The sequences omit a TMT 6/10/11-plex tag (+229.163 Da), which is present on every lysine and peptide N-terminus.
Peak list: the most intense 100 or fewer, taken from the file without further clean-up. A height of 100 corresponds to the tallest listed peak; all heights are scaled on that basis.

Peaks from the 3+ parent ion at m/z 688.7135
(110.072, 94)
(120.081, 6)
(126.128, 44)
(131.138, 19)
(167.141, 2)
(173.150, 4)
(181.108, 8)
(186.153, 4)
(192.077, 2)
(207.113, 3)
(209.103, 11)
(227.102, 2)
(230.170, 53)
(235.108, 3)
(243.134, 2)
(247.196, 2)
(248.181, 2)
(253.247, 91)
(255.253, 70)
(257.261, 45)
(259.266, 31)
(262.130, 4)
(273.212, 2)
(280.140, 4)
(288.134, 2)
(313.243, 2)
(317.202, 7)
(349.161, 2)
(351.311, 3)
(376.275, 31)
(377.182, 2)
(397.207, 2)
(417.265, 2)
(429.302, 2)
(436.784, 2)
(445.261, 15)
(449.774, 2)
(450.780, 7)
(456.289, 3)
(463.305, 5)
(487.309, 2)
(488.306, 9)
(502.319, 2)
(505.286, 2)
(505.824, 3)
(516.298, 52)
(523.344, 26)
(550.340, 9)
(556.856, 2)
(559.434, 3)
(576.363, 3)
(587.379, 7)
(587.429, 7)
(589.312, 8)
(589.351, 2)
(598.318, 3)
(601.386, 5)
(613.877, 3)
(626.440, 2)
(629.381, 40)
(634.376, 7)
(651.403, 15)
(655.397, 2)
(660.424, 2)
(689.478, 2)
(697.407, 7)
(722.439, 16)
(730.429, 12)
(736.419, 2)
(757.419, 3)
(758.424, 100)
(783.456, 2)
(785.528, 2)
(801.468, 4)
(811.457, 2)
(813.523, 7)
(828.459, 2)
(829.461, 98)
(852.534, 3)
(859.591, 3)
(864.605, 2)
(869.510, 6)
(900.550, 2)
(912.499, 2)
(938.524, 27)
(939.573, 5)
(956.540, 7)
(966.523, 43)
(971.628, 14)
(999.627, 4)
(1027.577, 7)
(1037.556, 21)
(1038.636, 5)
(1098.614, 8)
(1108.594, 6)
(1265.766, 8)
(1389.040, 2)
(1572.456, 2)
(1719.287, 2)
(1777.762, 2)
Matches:
* SQALEAHAASFAQFK, 99%
Modified residues: only the fixed ones
Matched intensity: 66%
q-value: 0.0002
Precursor neutral mass: 2063.119 Da
Order taken from the database: none
Annotation:
ion	m/z
y1	376.275
y2	523.344
y3	651.403
y4	722.439
y5	869.510
y6	956.540
y7	1027.577
y8	1098.614
b1	317.202
b2	445.261
b3	516.298
b4	629.381
b5	758.424
b6	829.461
b7	966.523
b8	1037.556
b9	1108.594
b10 2+	598.318
y3-NH3	634.376
y6-H2O	938.524
y7-H2O 2+	505.286
b6-H2O	811.457
b10-H2O 2+	589.312
a2	417.265
a3	488.306
a4	601.386
a5	730.429
a6	801.468
internal AH-CO	181.108
internal SF-CO	207.113
internal AH	209.103
internal SF	235.108
internal LE	243.134
internal AHA	280.140
internal AASF	377.182
immonium H	110.072
immonium F	120.081
whole tag	230.170
reporter	126.128
reporter	131.138

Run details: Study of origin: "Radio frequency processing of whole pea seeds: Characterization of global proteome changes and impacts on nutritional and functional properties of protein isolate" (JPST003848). The biological material was derived from Lathyrus oleraceus subsp. oleraceus. The sample: material: seed protein isolate. Cleaved with trypsin. What were the spectra measured on? Q Exactive.